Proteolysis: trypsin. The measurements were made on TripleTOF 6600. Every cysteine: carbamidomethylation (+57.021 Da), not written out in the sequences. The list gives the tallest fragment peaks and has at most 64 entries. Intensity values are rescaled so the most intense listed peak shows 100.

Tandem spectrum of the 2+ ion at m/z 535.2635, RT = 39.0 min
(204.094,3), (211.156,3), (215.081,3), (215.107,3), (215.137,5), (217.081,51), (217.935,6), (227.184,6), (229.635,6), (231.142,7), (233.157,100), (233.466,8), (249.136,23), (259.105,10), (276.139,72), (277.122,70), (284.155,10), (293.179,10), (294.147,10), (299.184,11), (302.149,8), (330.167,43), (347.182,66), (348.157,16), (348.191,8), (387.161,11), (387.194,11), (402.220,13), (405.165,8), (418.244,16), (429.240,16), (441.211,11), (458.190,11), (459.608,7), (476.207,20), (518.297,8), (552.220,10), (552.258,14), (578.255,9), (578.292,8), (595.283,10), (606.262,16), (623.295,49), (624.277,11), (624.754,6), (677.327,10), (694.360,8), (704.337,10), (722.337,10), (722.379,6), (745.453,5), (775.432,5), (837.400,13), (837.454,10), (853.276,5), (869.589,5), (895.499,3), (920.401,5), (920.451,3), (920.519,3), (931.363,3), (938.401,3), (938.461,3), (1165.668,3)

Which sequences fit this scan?
FEFQAVDTL
Confidence: very high, 99%

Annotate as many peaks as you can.
233.157 is y2; 348.191 is y3; 518.297 is y5; 277.122 is b2; 552.258 is b4; 623.295 is b5; 722.337 is b6; 837.400 is b7; 938.401 is b8; 215.137 is y2-18; 330.167 is y3-18; 429.240 is y4-18; 775.432 is y7-18; 259.105 is b2-18; 606.262 is b5-17; 704.337 is b6-18; 920.401 is b8-18; 249.136 is a2; 347.182 is int FQA; 387.194 is int AVDT